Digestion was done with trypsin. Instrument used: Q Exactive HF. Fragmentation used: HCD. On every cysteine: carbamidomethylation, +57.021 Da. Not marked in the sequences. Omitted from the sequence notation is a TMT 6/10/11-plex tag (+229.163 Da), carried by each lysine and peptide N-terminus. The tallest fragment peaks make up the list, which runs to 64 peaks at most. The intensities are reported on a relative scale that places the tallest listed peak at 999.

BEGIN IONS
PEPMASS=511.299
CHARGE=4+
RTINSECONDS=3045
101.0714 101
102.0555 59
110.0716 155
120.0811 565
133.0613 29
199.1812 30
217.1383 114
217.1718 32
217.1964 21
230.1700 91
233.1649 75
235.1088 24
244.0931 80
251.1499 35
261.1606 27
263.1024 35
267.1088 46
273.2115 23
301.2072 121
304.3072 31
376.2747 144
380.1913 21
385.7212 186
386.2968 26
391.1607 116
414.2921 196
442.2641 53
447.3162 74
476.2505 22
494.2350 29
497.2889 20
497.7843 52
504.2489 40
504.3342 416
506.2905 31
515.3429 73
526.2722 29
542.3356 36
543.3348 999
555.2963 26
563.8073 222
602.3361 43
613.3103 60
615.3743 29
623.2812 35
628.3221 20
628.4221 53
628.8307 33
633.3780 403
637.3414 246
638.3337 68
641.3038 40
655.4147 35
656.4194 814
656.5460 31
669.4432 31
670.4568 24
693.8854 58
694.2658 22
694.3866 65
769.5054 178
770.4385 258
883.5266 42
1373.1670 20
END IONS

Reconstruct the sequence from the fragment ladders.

The precursor sits at m/z 511.299 with charge 4+, so the neutral mass is 2041.167 Da.

Beginning at water plus a proton (19.018), read the y ions from the C-terminus:
y1 376.2747: +357.2569 = K(+229.16)
y2 447.3162: +71.0415 = A
y3 504.3342: +57.0180 = G
y4 633.3780: +129.0438 = E
y5 770.4385: +137.0605 = H
y6 883.5266: +113.0881 = L/I
Gap from the last y ion to MH+: 1158.65 = a gap (residues unknown)

b series, N-terminal end first, starting from the mass of a proton (1.007):
b1 301.2072: +300.1999 = A with the terminal +229.16
b2 414.2921: +113.0849 = L/I
b3 543.3348: +129.0427 = E
b4 656.4194: +113.0846 = L/I
b5 769.5054: +113.0860 = L/I

Joining the ladders at b 769.5054 and y 883.5266: 390.15 = a gap (residues unknown)

Reading, N- to C-terminus: ALELL[gap 390.15]LHEGAK (unresolved stretches are given as masses). L stands for leucine or isoleucine, which have the same mass.

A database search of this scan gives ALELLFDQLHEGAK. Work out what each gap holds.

390.15 Da is FDQ, whose residues add up to 390.154.
Its calculated mass is 2041.161 Da, and the precursor gives 2041.167.

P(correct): 99%
Ion assignments: b3 = 543.3348, b4 = 656.4194, immonium F = 120.0811, y3 = 504.3342, y4 = 633.3780, y5 = 770.4385, y9(2+) = 637.3414, y8(2+) = 563.8073, b2 = 414.2921, y5(2+) = 385.7212, b5 = 769.5054, immonium H = 110.0716, y1 = 376.2747, b1 = 301.2072, int(FDQ) = 391.1607, immonium Q = 101.0714, intact tag = 230.1700, int(DQ) = 244.0931, int(LF-CO) = 233.1649, y2 = 447.3162, a3 = 515.3429, y10(2+) isotope = 694.3866, immonium E = 102.0555, y10(2+) = 693.8854, y6(2+) = 442.2641, a4 = 628.4221, y7-NH3(2+) = 497.7843, int(HE) = 267.1088, y6 = 883.5266, int(LFDQ) = 504.2489, int(LH) = 251.1499, int(FD) = 263.1024, y9-NH3(2+) = 628.8307, y7(2+) = 506.2905, int(DQLH) = 494.2350, y4-H2O = 615.3743, int(LF) = 261.1606, y8-NH3(2+) = 555.2963, a2 = 386.2968, int(FD-CO) = 235.1088, a1 = 273.2115, int(LHE) = 380.1913, y7-H2O(2+) = 497.2889